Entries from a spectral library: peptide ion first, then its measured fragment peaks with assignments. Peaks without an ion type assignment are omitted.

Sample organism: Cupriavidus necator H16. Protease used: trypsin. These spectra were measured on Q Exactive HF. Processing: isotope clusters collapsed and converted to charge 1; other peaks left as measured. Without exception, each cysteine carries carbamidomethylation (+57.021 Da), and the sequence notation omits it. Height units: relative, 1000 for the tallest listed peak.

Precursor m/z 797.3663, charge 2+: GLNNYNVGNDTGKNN
133.061|233 y(1)
136.076|259 Imm-Y
143.118|1000 a(2)
171.113|371 b(2)
186.124|337 internal-GK
214.120|112 internal-NV
229.093|589 y(2)-H2O
230.077|241 y(2)-NH3
247.104|384 y(2)
278.115|176 internal-NY
285.157|130 b(3)
287.172|197 internal-TGK
375.198|119 y(3)
382.172|110 b(4)-NH3
388.146|96 internal-GNDT
392.158|200 internal-NNY
432.220|190 y(4)
533.269|154 y(5)
659.282|122 b(6)-NH3
758.347|162 b(7)-NH3
802.328|233 y(8)-NH3
819.359|661 y(8)
918.427|208 y(9)
1015.444|221 y(10)-NH3
1032.477|211 y(10)
Chance of being right: 99%

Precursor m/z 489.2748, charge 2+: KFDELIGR
112.087|141 Imm-R-NH3
120.081|627 Imm-F
129.113|141 Imm-R
158.093|131 y(1)-NH3
175.119|385 y(1)
215.114|167 y(2)-NH3
259.143|122 b(2)-NH3
458.309|213 y(4)
587.351|447 y(5)
702.380|1000 y(6)
849.451|966 y(7)
Chance of being right: 99%

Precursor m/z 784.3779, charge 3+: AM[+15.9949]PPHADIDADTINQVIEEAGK
101.072|131 Imm-Q
110.072|198 Imm-H
129.102|425 y(1)-H2O
130.087|157 y(1)-NH3
147.113|277 y(1)
155.082|117 b(2)-CH4SO
186.123|162 y(2)-H2O
187.144|322 internal-TI-CO
199.071|111 internal-DT-H2O
204.135|610 y(2)
215.139|120 internal-TI
217.082|165 internal-DT
219.080|817 b(2)
228.135|181 internal-IN
243.109|544 internal-NQ
243.134|139 internal-IE
275.172|554 y(3)
342.177|311 internal-NQV
386.204|222 y(4)-H2O
404.216|398 y(4)
518.235|141 b(10)(2+)
533.259|500 y(5)
626.269|117 b(12)(2+)
646.339|1000 y(6)
745.413|437 y(7)
856.438|121 y(8)-NH3
970.483|153 y(9)-NH3
987.508|802 y(9)
1150.478|229 b(11)
1233.515|275 b(12)-H2O
1251.521|160 b(12)
Chance of being right: 99%